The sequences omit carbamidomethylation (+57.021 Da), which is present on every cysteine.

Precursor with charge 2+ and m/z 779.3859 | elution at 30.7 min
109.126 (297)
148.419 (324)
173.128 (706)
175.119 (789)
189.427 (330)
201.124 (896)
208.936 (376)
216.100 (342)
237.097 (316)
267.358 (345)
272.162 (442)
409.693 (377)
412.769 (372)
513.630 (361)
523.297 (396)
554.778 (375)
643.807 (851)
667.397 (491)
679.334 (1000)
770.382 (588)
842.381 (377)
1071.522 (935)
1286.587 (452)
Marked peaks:
  175.119 y1 +R
  667.397 y5
  1071.522 y9
  1286.587 y11 +SQ
  643.807 y11^2
  679.334 y12^2 +A
  201.124 b2 +SL
  272.162 b3 +A
  173.128 a2
  770.382 p-H2O^2
  216.100 int SQ
Plausible peptides:
1) SLASQSSDDHLNKR (90%)
Theoretical neutral mass: 1556.7543 Da
Cleavages seen: 5 of 13

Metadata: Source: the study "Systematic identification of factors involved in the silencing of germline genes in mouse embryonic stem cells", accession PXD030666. The sample comes from Mus musculus. Recorded for this sample: material: embryonic stem cells; genotype: Usp7 knockout; treatment: anti-USP7 immunoprecipitation; extract: USP7 immunoprecipitate. Proteolysis: trypsin. The mass spectrometer used for acquisition was Q Exactive Plus.